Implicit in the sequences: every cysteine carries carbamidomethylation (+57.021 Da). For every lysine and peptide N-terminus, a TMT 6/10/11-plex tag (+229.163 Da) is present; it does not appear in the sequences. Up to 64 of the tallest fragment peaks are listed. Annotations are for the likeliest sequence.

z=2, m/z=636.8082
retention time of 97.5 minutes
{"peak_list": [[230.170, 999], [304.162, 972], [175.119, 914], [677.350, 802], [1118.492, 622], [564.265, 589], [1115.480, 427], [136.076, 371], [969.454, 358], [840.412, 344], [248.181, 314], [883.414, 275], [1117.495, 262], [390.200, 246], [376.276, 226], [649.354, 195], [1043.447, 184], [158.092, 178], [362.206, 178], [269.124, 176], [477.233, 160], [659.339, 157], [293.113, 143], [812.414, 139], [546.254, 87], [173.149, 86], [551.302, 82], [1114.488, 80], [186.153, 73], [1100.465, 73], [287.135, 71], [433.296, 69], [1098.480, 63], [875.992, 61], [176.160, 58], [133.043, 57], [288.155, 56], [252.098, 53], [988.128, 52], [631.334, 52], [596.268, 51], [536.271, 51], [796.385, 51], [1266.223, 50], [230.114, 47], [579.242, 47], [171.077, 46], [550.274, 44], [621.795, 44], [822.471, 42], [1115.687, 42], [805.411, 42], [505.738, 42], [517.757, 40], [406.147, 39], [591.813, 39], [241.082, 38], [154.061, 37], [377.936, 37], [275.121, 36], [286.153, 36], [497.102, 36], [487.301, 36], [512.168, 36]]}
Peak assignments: 175.119 -> y(1), 304.162 -> y(2), 596.268 -> y(4), 796.385 -> y(6), 883.414 -> y(7), 390.200 -> b(1), 477.233 -> b(2), 564.265 -> b(3), 677.350 -> b(4), 840.412 -> b(5), 969.454 -> b(6), 158.092 -> y(1)-NH3, 286.153 -> y(2)-H2O, 287.135 -> y(2)-NH3, 579.242 -> y(4)-NH3, 546.254 -> b(3)-H2O, 659.339 -> b(4)-H2O, 362.206 -> a(1), 536.271 -> a(3), 649.354 -> a(4), 812.414 -> a(5), 288.155 -> int(SSL), 293.113 -> int(YE), 133.043 -> imm. C(cam), 136.076 -> imm. Y, 230.170 -> whole tag
Call: CSSLYEER, very high
Mods: only the fixed ones
Elemental formula: C50[13C]4H86N13[15N]O19S
Monoisotopic mass: 1271.6019 Da
Precursor mass error: -0.0 ppm
Share of listed intensity explained: 67%
Bonds covered: 7 of 7
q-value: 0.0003
Protein: Plexin-D1 (PLXND1, Q9Y4D7)
Location: 1363-1370
Organism: Homo sapiens
Neutral mass: 1271.602 Da

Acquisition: The biological source of the sample is Homo sapiens. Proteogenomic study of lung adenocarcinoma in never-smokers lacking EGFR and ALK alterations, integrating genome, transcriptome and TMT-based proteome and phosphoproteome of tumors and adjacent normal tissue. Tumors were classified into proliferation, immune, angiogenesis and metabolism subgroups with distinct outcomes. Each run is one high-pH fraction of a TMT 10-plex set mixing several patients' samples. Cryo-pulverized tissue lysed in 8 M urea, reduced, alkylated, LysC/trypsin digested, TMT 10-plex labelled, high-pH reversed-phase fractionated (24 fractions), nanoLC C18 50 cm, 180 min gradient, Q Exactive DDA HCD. Sample details: material: lung tissue; clinical group: never-smoker lung adenocarcinoma without EGFR or ALK alteration; extract: tryptic peptides, high-pH reversed-phase fraction, global proteome; fraction: 20. Proteins were cut into peptides with trypsin. Recorded with HCD fragmentation (instrument: Q Exactive).